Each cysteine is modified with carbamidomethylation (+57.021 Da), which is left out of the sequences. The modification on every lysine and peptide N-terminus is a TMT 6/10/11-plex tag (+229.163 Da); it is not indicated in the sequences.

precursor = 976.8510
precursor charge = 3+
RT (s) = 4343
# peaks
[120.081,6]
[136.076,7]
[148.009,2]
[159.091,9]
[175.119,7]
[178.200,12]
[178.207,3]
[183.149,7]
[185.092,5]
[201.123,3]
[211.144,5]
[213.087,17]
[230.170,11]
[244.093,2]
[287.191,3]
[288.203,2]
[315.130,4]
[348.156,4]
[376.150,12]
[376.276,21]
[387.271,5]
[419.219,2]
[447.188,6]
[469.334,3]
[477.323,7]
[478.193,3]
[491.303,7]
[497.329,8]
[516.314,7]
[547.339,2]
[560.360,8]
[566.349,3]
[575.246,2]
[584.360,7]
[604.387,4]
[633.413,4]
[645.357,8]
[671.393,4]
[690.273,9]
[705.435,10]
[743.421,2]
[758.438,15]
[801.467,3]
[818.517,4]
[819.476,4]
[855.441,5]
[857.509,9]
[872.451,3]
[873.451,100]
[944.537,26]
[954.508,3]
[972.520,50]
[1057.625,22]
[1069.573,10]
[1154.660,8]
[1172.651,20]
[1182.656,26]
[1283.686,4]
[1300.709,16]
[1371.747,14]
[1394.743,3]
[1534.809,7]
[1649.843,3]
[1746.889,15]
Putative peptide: GPLSSSDVPLPDYAQDLSVIEEVIR 0.99
Modifications: only the fixed ones
Molecular formula: C127[13C]4H211N30[15N]O44
Monoisotopic mass: 2927.5331 Da
Backbone bonds with an ion: 21 of 24
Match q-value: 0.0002
Residues the ladder does not order: P2-L3, S6-D7, V19-I20
Peak annotations:
m/z 873.451: b7
m/z 972.520: b8
m/z 1182.656: b10
m/z 944.537: y8
m/z 1057.625: y9
m/z 1172.651: y10
m/z 213.087: internal PD
m/z 1300.709: y11
m/z 1746.889: y15
m/z 1371.747: y12
m/z 376.150: internal PDY
m/z 230.170: intact tag
m/z 1069.573: b9
m/z 857.509: y7
m/z 690.273: internal PDYAQD
m/z 645.357: y5
m/z 1154.660: a10
m/z 497.329: b3
m/z 183.149: internal PL-CO
m/z 175.119: y1
m/z 136.076: Y immonium
m/z 584.360: b4
m/z 1534.809: y13
m/z 516.314: y4
m/z 447.188: internal PDYA
m/z 211.144: internal PL
m/z 185.092: internal PD-CO
m/z 387.271: y3
m/z 855.441: b7-H2O
m/z 1283.686: y11-NH3
m/z 315.130: internal AQD
m/z 671.393: b5
m/z 1649.843: y14
m/z 954.508: b8-H2O
m/z 566.349: b4-H2O
m/z 478.193: internal DYAQ
m/z 469.334: a3
m/z 201.123: internal LS
m/z 287.191: b1
m/z 1394.743: b12
m/z 244.093: internal QD
m/z 575.246: internal PDYAQ
m/z 288.203: y2

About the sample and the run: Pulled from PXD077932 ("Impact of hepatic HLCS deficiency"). The sample was taken from Mus musculus. Sample details: run type: fraction series; material: liver; genotype: Hlcs floxed; time: 24 h fasted; tmt mix: eGFP-injected control and iCre-injected Hlcs liver knockout; fraction: 1. Digestion enzyme: trypsin. Fragmentation: HCD; instrument: Orbitrap Fusion Lumos.